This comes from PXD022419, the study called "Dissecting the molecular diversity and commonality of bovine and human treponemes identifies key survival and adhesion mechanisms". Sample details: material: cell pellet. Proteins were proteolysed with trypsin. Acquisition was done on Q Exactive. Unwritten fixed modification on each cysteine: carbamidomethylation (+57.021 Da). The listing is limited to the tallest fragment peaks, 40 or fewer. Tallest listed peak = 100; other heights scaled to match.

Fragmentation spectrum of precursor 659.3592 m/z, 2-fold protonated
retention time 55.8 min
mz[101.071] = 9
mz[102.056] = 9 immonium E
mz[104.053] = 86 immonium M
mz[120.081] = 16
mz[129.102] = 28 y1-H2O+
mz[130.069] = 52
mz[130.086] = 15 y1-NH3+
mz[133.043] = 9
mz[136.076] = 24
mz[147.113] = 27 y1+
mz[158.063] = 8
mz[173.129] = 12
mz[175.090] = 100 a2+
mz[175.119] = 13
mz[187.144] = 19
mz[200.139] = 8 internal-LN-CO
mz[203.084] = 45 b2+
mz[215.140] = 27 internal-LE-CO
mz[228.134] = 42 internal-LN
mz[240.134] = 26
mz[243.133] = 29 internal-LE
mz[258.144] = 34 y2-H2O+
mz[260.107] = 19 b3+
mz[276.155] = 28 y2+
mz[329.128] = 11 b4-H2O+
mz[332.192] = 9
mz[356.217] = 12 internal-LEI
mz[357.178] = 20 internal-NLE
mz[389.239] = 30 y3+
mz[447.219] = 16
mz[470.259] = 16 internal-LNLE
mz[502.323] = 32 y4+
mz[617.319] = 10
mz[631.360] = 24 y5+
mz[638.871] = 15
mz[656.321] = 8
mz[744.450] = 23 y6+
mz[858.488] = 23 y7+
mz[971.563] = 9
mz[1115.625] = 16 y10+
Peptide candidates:
1. MAGSLNLEIIEK, almost certain
Molecular formula: C57H100N14O19S
Monoisotopic mass: 1316.7010 Da
Mass error: +2.2 ppm
Bond coverage: 9 of 11
Protein: Uncharacterized protein (FUT82_04710, A0A0B7GT66)
Location: 142-153
Observed mass: 1316.704 Da